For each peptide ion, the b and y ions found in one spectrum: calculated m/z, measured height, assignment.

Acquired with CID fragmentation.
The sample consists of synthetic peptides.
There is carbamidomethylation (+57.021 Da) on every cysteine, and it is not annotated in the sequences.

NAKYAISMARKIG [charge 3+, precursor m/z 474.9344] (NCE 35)
```
ion at 157.595, 5 = b3^2
ion at 186.087, 3 = b2
ion at 189.123, 4 = y2
ion at 314.182, 2 = b3
ion at 317.218, 8 = y3
ion at 331.187, 3 = b6^2
ion at 338.202, 8 = y6^2
ion at 374.703, 5 = b7^2
ion at 381.718, 31 = y7^2
ion at 438.260, 20 = y8^2
ion at 440.223, 42 = b8^2
ion at 544.357, 20 = y5
ion at 548.283, 17 = b5
ion at 553.792, 6 = b10^2
ion at 555.310, 73 = y10^2
ion at 617.840, 19 = b11^2
ion at 619.358, 100 = y11^2
ion at 654.876, 30 = y12^2
ion at 661.367, 12 = b6
ion at 674.382, 2 = b12^2
ion at 675.397, 13 = y6
ion at 748.399, 7 = b7
ion at 762.429, 26 = y7
ion at 875.513, 2 = y8
```

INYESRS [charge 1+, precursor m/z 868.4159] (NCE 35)
```
ion at 262.151, 5 = y2
ion at 349.183, 23 = y3
ion at 391.198, 7 = b3
ion at 478.226, 3 = y4
ion at 520.240, 9 = b4
ion at 607.272, 6 = b5
ion at 641.289, 9 = y5
ion at 755.332, 5 = y6
ion at 763.373, 100 = b6
```

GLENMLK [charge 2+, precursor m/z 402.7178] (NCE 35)
```
ion at 147.113, 7 = y1
ion at 171.113, 27 = b2
ion at 260.197, 6 = y2
ion at 300.155, 3 = b3
ion at 317.665, 2 = y5^2
ion at 374.207, 5 = y6^2
ion at 391.237, 2 = y3
ion at 505.280, 15 = y4
ion at 545.239, 4 = b5
ion at 634.323, 100 = y5
ion at 658.323, 9 = b6
```

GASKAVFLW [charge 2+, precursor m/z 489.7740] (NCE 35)
```
ion at 205.097, 54 = y1
ion at 216.098, 1 = b3
ion at 318.181, 27 = y2
ion at 344.193, 2 = b4
ion at 387.729, 5 = b8^2
ion at 415.230, 5 = b5
ion at 425.745, 4 = y7^2
ion at 461.263, 6 = y8^2
ion at 465.250, 36 = y3
ion at 514.298, 43 = b6
ion at 564.318, 5 = y4
ion at 635.355, 2 = y5
ion at 661.367, 28 = b7
ion at 774.451, 100 = b8
ion at 850.482, 7 = y7
```

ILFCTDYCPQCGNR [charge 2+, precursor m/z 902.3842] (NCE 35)
```
ion at 346.183, 7 = y3
ion at 374.244, 3 = b3
ion at 506.214, 16 = y4
ion at 527.713, 1 = y8^2
ion at 534.274, 3 = b4
ion at 634.273, 3 = y5
ion at 635.322, 4 = b5
ion at 715.766, 6 = y11^2
ion at 731.325, 100 = y6
ion at 750.349, 11 = b6
ion at 789.300, 45 = y12^2
ion at 891.356, 32 = y7
ion at 913.412, 5 = b7
ion at 1054.419, 18 = y8
ion at 1073.443, 23 = b8
ion at 1169.446, 13 = y9
ion at 1170.496, 19 = b9
ion at 1270.494, 11 = y10
ion at 1298.554, 3 = b10
ion at 1430.525, 3 = y11
ion at 1458.585, 1 = b11
```

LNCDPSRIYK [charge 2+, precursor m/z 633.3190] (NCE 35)
```
ion at 228.134, 6 = b2
ion at 310.176, 9 = y2
ion at 382.227, 3 = y6^2
ion at 388.165, 8 = b3
ion at 422.193, 5 = b7^2
ion at 423.260, 6 = y3
ion at 478.735, 3 = b8^2
ion at 503.192, 38 = b4
ion at 519.755, 28 = y8^2
ion at 560.266, 9 = b9^2
ion at 576.777, 25 = y9^2
ion at 579.361, 6 = y4
ion at 600.245, 23 = b5
ion at 666.393, 2 = y5
ion at 763.446, 100 = y6
ion at 843.378, 9 = b7
ion at 878.473, 12 = y7
ion at 956.462, 17 = b8
ion at 1038.504, 15 = y8
ion at 1119.525, 26 = b9
```

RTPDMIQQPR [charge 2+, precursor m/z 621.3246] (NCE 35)
```
ion at 258.156, 3 = b2
ion at 272.172, 4 = y2
ion at 400.230, 3 = y3
ion at 470.236, 68 = b4
ion at 492.750, 3 = y8^2
ion at 528.289, 7 = y4
ion at 534.269, 1 = b9^2
ion at 543.274, 4 = y9^2
ion at 601.276, 10 = b5
ion at 641.373, 4 = y5
ion at 714.360, 9 = b6
ion at 772.413, 100 = y6
ion at 842.419, 7 = b7
ion at 887.440, 3 = y7
ion at 970.477, 20 = b8
ion at 984.493, 22 = y8
ion at 1067.530, 6 = b9
ion at 1085.541, 17 = y9
```

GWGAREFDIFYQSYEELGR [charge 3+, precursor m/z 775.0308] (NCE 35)
```
ion at 232.140, 9 = y2
ion at 244.108, 3 = b2
ion at 301.130, 3 = b3
ion at 329.159, 5 = b6^2
ion at 345.224, 14 = y3
ion at 383.690, 2 = y6^2
ion at 427.206, 1 = y7^2
ion at 460.206, 2 = b8^2
ion at 474.267, 29 = y4
ion at 491.235, 11 = y8^2
ion at 516.749, 10 = b9^2
ion at 528.268, 3 = b5
ion at 572.767, 29 = y9^2
ion at 590.283, 37 = b10^2
ion at 603.310, 50 = y5
ion at 646.301, 18 = y10^2
ion at 657.310, 20 = b6
ion at 671.814, 57 = b11^2
ion at 702.843, 5 = y11^2
ion at 735.844, 78 = b12^2
ion at 760.357, 7 = y12^2
ion at 766.373, 54 = y6
ion at 779.360, 2 = b13^2
ion at 804.379, 6 = b7
ion at 853.405, 100 = y7
ion at 860.891, 15 = b14^2
ion at 898.412, 3 = y14^2
ion at 919.406, 15 = b8
ion at 925.413, 38 = b15^2
ion at 976.463, 1 = y15^2
ion at 981.464, 53 = y8
ion at 989.934, 31 = b16^2
ion at 1032.490, 44 = b9
ion at 1040.492, 17 = y17^2
ion at 1046.476, 62 = b17^2
ion at 1074.987, 11 = b18^2
ion at 1133.532, 1 = y18^2
ion at 1144.527, 26 = y9
ion at 1179.558, 34 = b10
ion at 1291.595, 7 = y10
ion at 1342.621, 11 = b11
```

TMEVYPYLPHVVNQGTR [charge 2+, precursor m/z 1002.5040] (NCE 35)
```
ion at 362.138, 5 = b3
ion at 455.746, 2 = y8^2
ion at 461.247, 6 = y4
ion at 504.273, 2 = y9^2
ion at 560.815, 3 = y10^2
ion at 575.290, 6 = y5
ion at 624.270, 5 = b5
ion at 642.346, 2 = y11^2
ion at 665.829, 1 = b11^2
ion at 674.358, 12 = y6
ion at 690.873, 20 = y12^2
ion at 715.363, 2 = b12^2
ion at 721.323, 3 = b6
ion at 772.384, 20 = b13^2
ion at 773.426, 8 = y7
ion at 821.939, 6 = y14^2
ion at 836.414, 2 = b14^2
ion at 864.924, 3 = b15^2
ion at 884.386, 5 = b7
ion at 886.460, 7 = y15^2
ion at 910.485, 5 = y8
ion at 915.448, 2 = b16^2
ion at 951.980, 3 = y16^2
ion at 1007.538, 23 = y9
ion at 1120.622, 11 = y10
ion at 1231.582, 2 = b10
ion at 1283.686, 5 = y11
ion at 1330.650, 7 = b11
ion at 1380.738, 100 = y12
ion at 1429.718, 5 = b12
ion at 1543.802, 13 = y13
ion at 1671.820, 1 = b14
ion at 1829.889, 1 = b16
```

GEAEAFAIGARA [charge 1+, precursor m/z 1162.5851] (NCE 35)
```
ion at 374.215, 1 = y4
ion at 458.188, 2 = b5
ion at 487.299, 1 = y5
ion at 558.336, 3 = y6
ion at 676.294, 5 = b7
ion at 705.404, 12 = y7
ion at 776.441, 70 = y8
ion at 789.378, 3 = b8
ion at 846.399, 2 = b9
ion at 905.484, 11 = y9
ion at 917.436, 3 = b10
ion at 976.521, 100 = y10
ion at 1073.537, 27 = b11
```

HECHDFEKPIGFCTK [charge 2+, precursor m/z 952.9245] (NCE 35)
```
ion at 408.191, 11 = y3
ion at 427.139, 4 = b3
ion at 542.219, 2 = b8^2
ion at 555.260, 4 = y4
ion at 564.198, 6 = b4
ion at 612.281, 25 = y5
ion at 647.288, 1 = b10^2
ion at 671.329, 2 = y11^2
ion at 679.225, 43 = b5
ion at 725.365, 6 = y6
ion at 739.858, 5 = y12^2
ion at 749.333, 6 = b12^2
ion at 819.874, 59 = y13^2
ion at 822.418, 100 = y7
ion at 826.294, 17 = b6
ion at 829.348, 18 = b13^2
ion at 879.872, 22 = b14^2
ion at 884.395, 35 = y14^2
ion at 955.336, 10 = b7
ion at 1079.555, 9 = y9
ion at 1083.431, 59 = b8
ion at 1180.484, 1 = b9
ion at 1226.624, 46 = y10
ion at 1293.568, 25 = b10
ion at 1341.651, 20 = y11
ion at 1350.590, 7 = b11
ion at 1478.710, 17 = y12
ion at 1497.658, 16 = b12
ion at 1638.740, 17 = y13
ion at 1657.689, 1 = b13
```